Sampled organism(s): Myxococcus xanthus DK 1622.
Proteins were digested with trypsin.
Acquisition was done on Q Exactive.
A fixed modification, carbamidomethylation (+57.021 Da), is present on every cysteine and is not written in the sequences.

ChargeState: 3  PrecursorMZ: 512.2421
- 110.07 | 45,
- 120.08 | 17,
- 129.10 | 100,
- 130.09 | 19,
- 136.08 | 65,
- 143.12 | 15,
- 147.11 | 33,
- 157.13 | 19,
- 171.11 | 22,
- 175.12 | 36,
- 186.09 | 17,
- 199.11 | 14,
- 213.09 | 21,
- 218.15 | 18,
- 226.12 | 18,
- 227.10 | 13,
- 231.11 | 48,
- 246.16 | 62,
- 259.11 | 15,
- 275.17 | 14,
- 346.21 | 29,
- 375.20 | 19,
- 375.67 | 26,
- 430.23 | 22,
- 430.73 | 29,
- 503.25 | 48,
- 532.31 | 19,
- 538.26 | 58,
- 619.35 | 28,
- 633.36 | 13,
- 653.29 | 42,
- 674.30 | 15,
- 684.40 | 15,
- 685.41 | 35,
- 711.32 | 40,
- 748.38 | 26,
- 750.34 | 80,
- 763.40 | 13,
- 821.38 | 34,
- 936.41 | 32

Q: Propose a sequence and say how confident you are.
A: LGQGDKDAPDYEAR (0.99)

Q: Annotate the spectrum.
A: 136.08 (Y immonium); 143.12 (a2+); 171.11 (b2+); 175.12 (y1+); 186.09 (internal GQ); 213.09 (internal PD); 246.16 (y2+); 375.20 (y3+); 375.67 (y6++); 538.26 (y4+); 653.29 (y5+); 674.30 (y12-NH3++); 711.32 (y13++); 750.34 (y6+); 821.38 (y7+); 936.41 (y8+)